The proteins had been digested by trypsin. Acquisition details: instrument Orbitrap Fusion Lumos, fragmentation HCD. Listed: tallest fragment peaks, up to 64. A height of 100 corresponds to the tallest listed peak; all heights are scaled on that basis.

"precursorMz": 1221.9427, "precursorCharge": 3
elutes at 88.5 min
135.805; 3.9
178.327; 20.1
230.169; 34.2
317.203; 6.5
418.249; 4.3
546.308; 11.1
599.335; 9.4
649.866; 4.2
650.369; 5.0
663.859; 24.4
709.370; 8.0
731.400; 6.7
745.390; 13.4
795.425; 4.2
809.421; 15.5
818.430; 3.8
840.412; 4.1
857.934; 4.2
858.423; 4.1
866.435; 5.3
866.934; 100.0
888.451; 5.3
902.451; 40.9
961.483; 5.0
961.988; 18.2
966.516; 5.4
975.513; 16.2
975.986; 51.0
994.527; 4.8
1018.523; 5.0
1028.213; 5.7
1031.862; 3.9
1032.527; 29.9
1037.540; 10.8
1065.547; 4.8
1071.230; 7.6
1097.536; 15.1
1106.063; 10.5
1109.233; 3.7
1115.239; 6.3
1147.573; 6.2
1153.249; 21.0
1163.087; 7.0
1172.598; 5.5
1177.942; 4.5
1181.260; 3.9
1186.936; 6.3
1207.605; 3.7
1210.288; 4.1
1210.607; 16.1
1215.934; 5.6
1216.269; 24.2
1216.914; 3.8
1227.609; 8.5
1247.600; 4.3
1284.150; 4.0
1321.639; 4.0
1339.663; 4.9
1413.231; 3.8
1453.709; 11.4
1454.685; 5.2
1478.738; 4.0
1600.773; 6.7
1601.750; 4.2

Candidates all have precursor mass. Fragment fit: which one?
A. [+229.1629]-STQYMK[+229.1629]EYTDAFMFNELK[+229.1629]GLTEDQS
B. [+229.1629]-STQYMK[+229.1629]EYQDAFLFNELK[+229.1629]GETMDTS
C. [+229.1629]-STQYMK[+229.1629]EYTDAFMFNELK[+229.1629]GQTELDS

Chosen: B ([+229.1629]-STQYMK[+229.1629]EYQDAFLFNELK[+229.1629]GETMDTS).

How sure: confident, 99%
Peaks accounted for:
866.934 b10++
975.986 b12++
902.451 b11++
230.169 whole tag
1032.527 b13++
663.859 b7++
1216.269 prec-NH3+++
1210.607 y9
809.421 b9++
1097.536 y8
745.390 b8++
1453.709 y11
546.308 b3
1106.063 b14++
599.335 b6++
1227.609 b16++
709.370 b4
1163.087 b15++
1600.773 y12
317.203 b1
1215.934 prec-H2O+++
650.369 internal K[+229.1629]EY
1339.663 y10
418.249 b2
857.934 b10-H2O++
840.412 b5
858.423 b10-NH3++
1321.639 y10-H2O
1284.150 b17++